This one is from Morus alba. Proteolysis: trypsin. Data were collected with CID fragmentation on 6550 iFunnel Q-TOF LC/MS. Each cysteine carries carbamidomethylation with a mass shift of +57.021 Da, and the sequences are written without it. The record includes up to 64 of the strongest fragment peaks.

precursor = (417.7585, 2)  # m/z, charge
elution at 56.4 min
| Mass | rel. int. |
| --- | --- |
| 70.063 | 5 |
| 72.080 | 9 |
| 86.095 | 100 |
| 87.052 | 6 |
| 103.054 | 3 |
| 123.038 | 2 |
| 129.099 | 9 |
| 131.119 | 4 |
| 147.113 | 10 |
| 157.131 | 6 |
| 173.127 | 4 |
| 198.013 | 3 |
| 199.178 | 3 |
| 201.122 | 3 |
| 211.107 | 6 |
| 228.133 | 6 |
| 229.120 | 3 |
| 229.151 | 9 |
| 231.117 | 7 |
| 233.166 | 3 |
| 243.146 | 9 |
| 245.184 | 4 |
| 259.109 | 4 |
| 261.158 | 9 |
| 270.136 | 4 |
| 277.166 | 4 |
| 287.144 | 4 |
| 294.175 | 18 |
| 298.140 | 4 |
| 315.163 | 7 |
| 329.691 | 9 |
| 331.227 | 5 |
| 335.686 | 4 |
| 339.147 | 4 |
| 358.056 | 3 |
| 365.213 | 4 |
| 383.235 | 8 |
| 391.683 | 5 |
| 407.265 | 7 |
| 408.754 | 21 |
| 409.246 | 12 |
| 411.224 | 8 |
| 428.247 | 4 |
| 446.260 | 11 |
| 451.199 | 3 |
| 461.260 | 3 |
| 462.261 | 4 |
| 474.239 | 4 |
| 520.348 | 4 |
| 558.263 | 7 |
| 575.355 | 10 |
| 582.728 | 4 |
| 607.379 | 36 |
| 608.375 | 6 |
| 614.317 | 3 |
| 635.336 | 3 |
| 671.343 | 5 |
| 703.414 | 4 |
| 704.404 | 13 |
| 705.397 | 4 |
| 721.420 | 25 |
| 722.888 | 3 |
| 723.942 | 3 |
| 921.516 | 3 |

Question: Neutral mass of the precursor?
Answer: The neutral mass is 833.502 Da, from (m/z − 1.00728) × 2.

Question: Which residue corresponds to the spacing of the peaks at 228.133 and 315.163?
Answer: The residue matching the gap of 87.030 is serine (S), residue mass 87.032.

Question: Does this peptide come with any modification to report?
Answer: No, there is none to report.

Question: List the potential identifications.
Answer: LNSLLFK
Estimated confidence: fairly high
Other candidates: none in contention

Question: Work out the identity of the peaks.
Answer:
mz,ion
86.10,immonium L/I
607.38,y5
721.42,y6
408.75,precursor-H2O 2+
704.40,y6-NH3
409.25,precursor-NH3 2+
147.11,y1
261.16,int LF
411.22,b4-NH3
315.16,b3
407.27,y3
211.11,b2-NH3
228.13,b2
520.35,y4
173.13,int SL-CO
703.41,y6-H2O
298.14,b3-NH3
428.25,b4
233.17,int LF-CO
201.12,int SL

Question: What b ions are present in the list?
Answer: b2, b3 and b4.

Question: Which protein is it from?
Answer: Inositol-1-monophosphatase (L484_004271, W9RJH3, Morus notabilis), residues 281 to 287.

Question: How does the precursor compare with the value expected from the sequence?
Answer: The error is +1.6 ppm, given a calculated m/z of 417.7578.